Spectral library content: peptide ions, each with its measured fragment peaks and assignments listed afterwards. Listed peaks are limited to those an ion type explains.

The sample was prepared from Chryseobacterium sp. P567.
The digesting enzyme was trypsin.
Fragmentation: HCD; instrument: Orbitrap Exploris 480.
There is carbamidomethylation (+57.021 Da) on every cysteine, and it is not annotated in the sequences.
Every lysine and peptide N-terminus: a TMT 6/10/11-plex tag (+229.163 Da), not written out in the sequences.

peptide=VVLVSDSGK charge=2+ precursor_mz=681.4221
230.170 (Intensität 100) [cleaved tag]
329.239 (Intensität 86) [b1]
428.307 (Intensität 81) [b2]
722.388 (Intensität 78) [y5]
541.391 (Intensität 76) [b3]
520.329 (Intensität 75) [y3]
1033.608 (Intensität 64) [y8]
934.540 (Intensität 57) [y7]
821.455 (Intensität 53) [y6]
301.244 (Intensität 46) [a1]
640.459 (Intensität 44) [b4]
842.517 (Intensität 35) [b6]
635.356 (Intensität 20) [y4]
433.297 (Intensität 15) [y2]
376.276 (Intensität 13) [y1]
672.419 (Intensität 11) [parent-H2O++]
727.490 (Intensität 11) [b5]
400.312 (Intensität 11) [a2]
513.396 (Intensität 8) [a3]
929.550 (Intensität 7) [b7]
612.464 (Intensität 6) [a4]
986.570 (Intensität 5) [b8]
213.160 (Intensität 4) [internal-VL]
704.379 (Intensität 3) [y5-H2O]
185.165 (Intensität 3) [internal-VL-CO]
Confidence: near certain, 99%